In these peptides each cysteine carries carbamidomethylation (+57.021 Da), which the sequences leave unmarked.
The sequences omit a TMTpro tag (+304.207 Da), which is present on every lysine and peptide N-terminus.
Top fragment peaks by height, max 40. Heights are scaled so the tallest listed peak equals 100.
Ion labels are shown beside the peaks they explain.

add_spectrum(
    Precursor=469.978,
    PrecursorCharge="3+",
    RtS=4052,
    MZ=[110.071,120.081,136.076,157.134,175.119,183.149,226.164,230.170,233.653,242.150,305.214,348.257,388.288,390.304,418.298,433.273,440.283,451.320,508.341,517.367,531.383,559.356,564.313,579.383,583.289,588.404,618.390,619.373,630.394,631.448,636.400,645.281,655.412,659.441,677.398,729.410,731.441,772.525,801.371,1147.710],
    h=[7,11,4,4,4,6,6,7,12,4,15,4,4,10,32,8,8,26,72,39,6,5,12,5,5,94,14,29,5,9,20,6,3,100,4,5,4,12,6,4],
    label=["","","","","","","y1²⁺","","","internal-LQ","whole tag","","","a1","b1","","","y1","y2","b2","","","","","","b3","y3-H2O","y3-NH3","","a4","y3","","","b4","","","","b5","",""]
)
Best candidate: LVAALQGK [99%]
Elemental formula: C52[13C]14H116N12[15N]4O16
Calculated monoisotopic mass: 1406.9106 Da
Matched intensity: 76%
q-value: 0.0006
Protein: E3 ubiquitin-protein ligase HERC2 (Herc2, A0A0G2JUC9)
Taxon: Rattus norvegicus
Residues the ladder does not order: none

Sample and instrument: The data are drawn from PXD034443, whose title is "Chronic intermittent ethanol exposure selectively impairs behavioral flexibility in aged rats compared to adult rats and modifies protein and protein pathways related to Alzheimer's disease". The sample derives from Rattus norvegicus. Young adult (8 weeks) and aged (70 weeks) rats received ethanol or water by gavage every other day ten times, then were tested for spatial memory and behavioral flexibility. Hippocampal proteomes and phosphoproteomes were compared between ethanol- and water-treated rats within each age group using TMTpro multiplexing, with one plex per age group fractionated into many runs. Hippocampus homogenized in 8 M urea/HEPES by sonication, reduced with TCEP, alkylated with iodoacetamide, trypsin digested; TMTpro labelled, fractionated, phosphopeptides enriched for phospho runs; analysed on Q Exactive HF. Sample conditions: material: hippocampus; time: young adult (8 weeks old at start); tmt mix: ethanol gavage and water gavage rats; fraction: 22. Cleavage enzyme: trypsin. The instrument was Q Exactive HF.